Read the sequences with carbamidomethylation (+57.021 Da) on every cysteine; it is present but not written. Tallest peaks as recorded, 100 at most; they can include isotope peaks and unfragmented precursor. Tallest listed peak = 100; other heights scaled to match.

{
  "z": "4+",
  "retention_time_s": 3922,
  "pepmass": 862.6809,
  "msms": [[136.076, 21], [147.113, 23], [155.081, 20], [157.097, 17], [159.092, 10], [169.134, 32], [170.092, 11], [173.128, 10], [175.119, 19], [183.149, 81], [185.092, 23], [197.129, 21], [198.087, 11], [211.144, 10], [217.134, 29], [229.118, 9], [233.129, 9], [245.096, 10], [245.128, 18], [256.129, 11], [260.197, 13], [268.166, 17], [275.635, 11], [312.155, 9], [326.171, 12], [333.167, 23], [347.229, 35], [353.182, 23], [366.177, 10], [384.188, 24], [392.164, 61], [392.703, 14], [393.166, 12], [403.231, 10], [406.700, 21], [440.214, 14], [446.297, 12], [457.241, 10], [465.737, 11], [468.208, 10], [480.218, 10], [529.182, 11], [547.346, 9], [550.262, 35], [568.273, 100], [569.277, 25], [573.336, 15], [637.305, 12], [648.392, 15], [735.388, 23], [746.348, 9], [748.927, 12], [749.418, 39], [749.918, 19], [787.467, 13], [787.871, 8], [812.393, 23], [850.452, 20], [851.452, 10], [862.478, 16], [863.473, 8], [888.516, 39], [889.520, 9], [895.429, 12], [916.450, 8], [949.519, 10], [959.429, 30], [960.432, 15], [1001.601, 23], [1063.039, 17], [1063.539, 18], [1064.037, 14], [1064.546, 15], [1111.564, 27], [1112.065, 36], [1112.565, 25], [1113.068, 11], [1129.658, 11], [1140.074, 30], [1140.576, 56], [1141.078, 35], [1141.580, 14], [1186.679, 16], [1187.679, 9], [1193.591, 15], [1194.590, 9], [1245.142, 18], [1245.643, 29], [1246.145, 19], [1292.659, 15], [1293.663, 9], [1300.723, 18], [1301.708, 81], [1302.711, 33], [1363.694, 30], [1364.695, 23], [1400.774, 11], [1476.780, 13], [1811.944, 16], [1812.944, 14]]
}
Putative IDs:
* PSPASQPFM[+15.9949]PIGPPSEPTHLAVEDVSDTTVSLK | 0.99
Modifications: oxidation on M9
Molecular formula: C152H239N37O52S
Protein's organism: Homo sapiens
Neutral mass: 3446.694 Da
Residues whose order the peaks leave open: P1-S2, P3-A4, P7-F8, P10-I11, P14-E16, P17-H19, E23-D24, S26-D27
Fragment matches:
* 147.11 = y1
* 157.10 = a2
* 185.09 = b2
* 256.13 = int SPA
* 260.20 = y2
* 268.17 = int PIG
* 347.23 = y3
* 353.18 = b4
* 384.19 = int PASQ
* 392.16 = int PFM[+15.9949]
* 393.17 = int PFM[+15.9949] M+1
* 440.21 = b5
* 446.30 = y4
* 547.35 = y5
* 550.26 = b6-H2O
* 568.27 = b6
* 569.28 = b6 M+1
* 648.39 = y6
* 812.39 = b8
* 850.45 = y8
* 851.45 = y8 M+1
* 895.43 = b9-CH4SO
* 949.52 = y9
* 959.43 = b9
* 960.43 = b9 M+1
* 1063.04 = y20 2+
* 1063.54 = y20 2+ M+1
* 1064.04 = y20 2+ M+2
* 1064.55 = y20 2+ M+3
* 1111.56 = y21 2+
* 1112.07 = y21 2+ M+1
* 1112.57 = y21 2+ M+2
* 1113.07 = y21 2+ M+3
* 1140.07 = y22 2+
* 1140.58 = y22 2+ M+1
* 1141.08 = y22 2+ M+2
* 1141.58 = y22 2+ M+3
* 1193.59 = y11
* 1194.59 = y11 M+1
* 1245.14 = y24 2+
* 1245.64 = y24 2+ M+1
* 1246.15 = y24 2+ M+2
* 1292.66 = y12
* 1293.66 = y12 M+1
* 1363.69 = y13
* 1364.70 = y13 M+1
* 1476.78 = y14
* 1811.94 = y17
* 1812.94 = y17 M+1

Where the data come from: The sample derives from Homo sapiens. Sample details: clinical group: histologically normal; time: fetal; material: heart; extract: SDS-PAGE gel protein fractionation; method: gel fractionation, LTQ Orbitrap Velos; fraction: 08. The protease used was trypsin. Fragmentation technique: HCD.